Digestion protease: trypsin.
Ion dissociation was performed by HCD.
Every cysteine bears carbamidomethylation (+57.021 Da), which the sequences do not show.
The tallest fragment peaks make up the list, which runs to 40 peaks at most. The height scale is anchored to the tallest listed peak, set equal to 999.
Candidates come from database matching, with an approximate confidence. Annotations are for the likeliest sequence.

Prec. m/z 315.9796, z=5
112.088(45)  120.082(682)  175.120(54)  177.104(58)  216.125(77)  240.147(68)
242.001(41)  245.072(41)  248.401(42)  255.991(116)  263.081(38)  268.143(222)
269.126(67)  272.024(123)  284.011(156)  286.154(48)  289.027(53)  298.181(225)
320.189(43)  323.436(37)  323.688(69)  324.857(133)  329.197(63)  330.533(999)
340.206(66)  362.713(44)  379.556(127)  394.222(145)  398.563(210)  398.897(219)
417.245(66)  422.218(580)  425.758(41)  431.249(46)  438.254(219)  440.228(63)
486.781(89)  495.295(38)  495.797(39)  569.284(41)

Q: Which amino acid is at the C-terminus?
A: R = arginine.

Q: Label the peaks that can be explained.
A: 112.09 R-17 immonium, 120.08 F immonium, 175.12 y(1), 268.14 b(2)-18, 269.13 b(2)-17, 286.15 b(2), 298.18 y(8)(3+), 320.19 y(6)(2+), 329.20 y(3), 330.53 y(9)(3+), 379.56 y(10)(3+), 398.56 y(11)(3+), 398.90 y(11)(3+) iso1, 422.22 b(4)-18, 438.25 y(8)-17(2+), 440.23 b(4), 486.78 y(9)-17(2+), 495.30 y(9)(2+), 495.80 y(9)(2+) iso1, 569.28 b(5)-18

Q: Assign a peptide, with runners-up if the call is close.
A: ERPGFPPRGPRPGR (0.99)

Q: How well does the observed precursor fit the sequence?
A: m/z (calc) = 315.9781; error = +4.7 ppm.